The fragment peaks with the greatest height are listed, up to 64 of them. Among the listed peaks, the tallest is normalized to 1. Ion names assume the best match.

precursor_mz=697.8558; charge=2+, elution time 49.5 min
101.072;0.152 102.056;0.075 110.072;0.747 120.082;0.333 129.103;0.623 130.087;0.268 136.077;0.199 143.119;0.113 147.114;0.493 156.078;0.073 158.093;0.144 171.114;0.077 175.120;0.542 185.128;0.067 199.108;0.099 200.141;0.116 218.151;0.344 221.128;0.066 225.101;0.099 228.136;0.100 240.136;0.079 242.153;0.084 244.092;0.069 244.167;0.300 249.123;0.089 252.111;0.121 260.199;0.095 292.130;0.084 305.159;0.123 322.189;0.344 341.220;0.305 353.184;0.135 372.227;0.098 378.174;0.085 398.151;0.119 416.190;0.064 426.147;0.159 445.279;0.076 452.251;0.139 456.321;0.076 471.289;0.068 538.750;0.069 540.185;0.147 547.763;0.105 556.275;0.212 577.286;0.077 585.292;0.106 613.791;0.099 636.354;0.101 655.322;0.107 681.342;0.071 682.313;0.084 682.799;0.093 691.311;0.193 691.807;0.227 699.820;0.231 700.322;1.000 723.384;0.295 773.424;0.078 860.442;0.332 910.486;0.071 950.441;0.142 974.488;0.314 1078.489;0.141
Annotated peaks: 147.114 y1; 218.151 y2; 445.279 y4; 773.424 y7; 910.486 y8; 577.286 y10²⁺; 242.153 b3; 950.441 b9; 1078.489 b10; 129.103 y1-H2O; 130.087 y1-NH3; 200.141 y2-H2O; 101.072 a2; 102.056 imm(E); 110.072 imm(H)
First choice: AGLNEHNVDQVAK
Est. probability: 0.99
Elemental formula: C58H95N19O21 | Matched intensity: 30% | Bond coverage: 7 of 12 | Protein match: Aspartate aminotransferase (AAT21, Q59N40) | Residues: 390-402 | Protein's organism: Candida albicans | Observed mass: 1393.697 Da | Peptide ends: one end was not made by the enzyme | Order not fixed by the main ion series: A1-L3, N4-E5, N7-D9

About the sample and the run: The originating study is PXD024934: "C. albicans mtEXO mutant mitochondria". The sample comes from Candida albicans. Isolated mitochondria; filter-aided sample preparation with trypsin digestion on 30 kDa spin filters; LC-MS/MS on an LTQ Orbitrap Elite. Conditions of this sample: material: isolated mitochondria; extract: FASP trypsin digest. Cleaved with trypsin. Fragmentation: HCD; instrument: LTQ Orbitrap Elite.